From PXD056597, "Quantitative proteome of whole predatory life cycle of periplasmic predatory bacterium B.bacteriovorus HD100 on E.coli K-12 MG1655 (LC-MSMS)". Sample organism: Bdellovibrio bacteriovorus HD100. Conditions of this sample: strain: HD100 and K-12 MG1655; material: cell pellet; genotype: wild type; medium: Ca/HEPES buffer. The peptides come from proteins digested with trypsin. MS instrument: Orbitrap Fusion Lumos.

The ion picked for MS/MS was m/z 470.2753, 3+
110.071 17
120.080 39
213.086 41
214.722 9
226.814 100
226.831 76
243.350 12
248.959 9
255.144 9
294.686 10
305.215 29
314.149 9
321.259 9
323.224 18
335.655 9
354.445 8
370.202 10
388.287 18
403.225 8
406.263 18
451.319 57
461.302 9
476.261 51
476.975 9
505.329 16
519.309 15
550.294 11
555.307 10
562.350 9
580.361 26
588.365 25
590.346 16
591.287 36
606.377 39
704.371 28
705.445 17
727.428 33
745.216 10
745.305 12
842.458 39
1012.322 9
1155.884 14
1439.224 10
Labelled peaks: 476.261 is y4, 591.287 is y5, 704.371 is y6, 406.263 is b1, 505.329 is b2, 606.377 is b3, 705.445 is b4, 255.144 is y2-NH3, 588.365 is b3-H2O, 120.080 is F immonium, 305.215 is tag ion
Putative peptide: (+304.21)-TVTVLDGFPR
Conf.: 0.99
PTMs: a TMTpro tag on the N-terminus
Molecular formula: C58[13C]7H106N14[15N]2O18
Monoisotopic mass: 1407.8047 Da
Explained intensity: 32%
Cleavages seen: 6 of 9
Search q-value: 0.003
Protein: Putative translation initiation factor SUI1 (yciH, Q6MR67)
Taxon: Bdellovibrio bacteriovorus
Neutral mass: 1407.804 Da